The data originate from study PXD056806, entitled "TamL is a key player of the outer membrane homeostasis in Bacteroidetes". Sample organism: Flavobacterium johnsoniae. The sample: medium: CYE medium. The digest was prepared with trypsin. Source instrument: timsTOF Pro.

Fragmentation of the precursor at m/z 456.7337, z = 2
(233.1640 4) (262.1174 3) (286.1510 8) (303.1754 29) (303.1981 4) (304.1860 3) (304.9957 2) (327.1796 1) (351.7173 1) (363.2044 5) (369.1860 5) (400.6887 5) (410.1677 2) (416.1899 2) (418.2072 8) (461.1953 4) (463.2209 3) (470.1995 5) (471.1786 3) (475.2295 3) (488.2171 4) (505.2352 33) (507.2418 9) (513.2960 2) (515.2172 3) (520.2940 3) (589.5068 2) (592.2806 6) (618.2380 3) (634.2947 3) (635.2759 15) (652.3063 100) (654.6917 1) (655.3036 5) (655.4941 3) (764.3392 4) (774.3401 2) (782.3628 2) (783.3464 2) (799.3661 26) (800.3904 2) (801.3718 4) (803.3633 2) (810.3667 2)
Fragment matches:
mz,ion
233.1640,a2
286.1510,y2-17
303.1754,y2
418.2072,y3
488.2171,y4-17
505.2352,y4
592.2806,b5-18
634.2947,y5-18
635.2759,y5-17
652.3063,y5
799.3661,y6
Plausible peptides:
  LFFSDQR | 99%
PTMs: none
Formula: C42H61N11O12
Theoretical neutral mass: 911.4501 Da
Observed mass: 911.453 Da
Stretches of unproven order: Q6-R7